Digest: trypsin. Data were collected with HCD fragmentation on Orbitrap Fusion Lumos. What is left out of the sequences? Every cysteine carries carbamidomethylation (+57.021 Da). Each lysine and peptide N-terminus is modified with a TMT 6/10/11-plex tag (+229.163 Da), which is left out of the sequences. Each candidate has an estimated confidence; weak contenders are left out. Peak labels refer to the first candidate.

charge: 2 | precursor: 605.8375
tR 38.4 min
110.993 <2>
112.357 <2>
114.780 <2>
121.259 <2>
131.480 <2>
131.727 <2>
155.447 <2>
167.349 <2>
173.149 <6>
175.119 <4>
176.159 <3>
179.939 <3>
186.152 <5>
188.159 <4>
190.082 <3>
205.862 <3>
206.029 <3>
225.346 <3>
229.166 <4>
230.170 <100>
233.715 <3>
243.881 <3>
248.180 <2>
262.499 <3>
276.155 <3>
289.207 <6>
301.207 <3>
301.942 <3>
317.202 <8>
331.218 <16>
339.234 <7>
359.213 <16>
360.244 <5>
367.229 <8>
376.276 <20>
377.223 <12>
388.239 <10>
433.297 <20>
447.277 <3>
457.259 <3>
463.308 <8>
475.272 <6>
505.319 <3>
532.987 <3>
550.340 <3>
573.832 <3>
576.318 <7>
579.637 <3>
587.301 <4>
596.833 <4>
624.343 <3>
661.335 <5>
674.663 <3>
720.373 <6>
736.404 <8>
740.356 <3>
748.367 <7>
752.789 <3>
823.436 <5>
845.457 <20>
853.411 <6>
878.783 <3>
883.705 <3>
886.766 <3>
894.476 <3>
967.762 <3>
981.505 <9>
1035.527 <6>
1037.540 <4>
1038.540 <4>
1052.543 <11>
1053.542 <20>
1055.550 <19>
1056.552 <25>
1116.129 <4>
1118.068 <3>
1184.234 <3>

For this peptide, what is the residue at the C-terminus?
K, that is, lysine.

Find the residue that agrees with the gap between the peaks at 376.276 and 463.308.
Gap: 87.032 | Match: serine (S) | Residue mass: 87.032

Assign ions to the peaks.
376.276 y1 +K, 463.308 y2 +S, 550.340 y3 +S, 736.404 y5 +EG, 823.436 y6 +S, 894.476 y7 +A, 317.202 b1 +S, 388.239 b2 +A, 475.272 b3 +S, 661.335 b5 +EG, 748.367 b6 +S, 457.259 b3-H2O, 289.207 a1, 360.244 a2, 447.277 a3, 720.373 a6, 596.833 p-H2O 2+, 230.170 tag ion

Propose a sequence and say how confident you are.
SASEGSSK (high)

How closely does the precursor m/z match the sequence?
A theoretical m/z of 605.8376 puts the error at -0.2 ppm.

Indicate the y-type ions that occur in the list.
y1, y2, y3, y5, y6 and y7.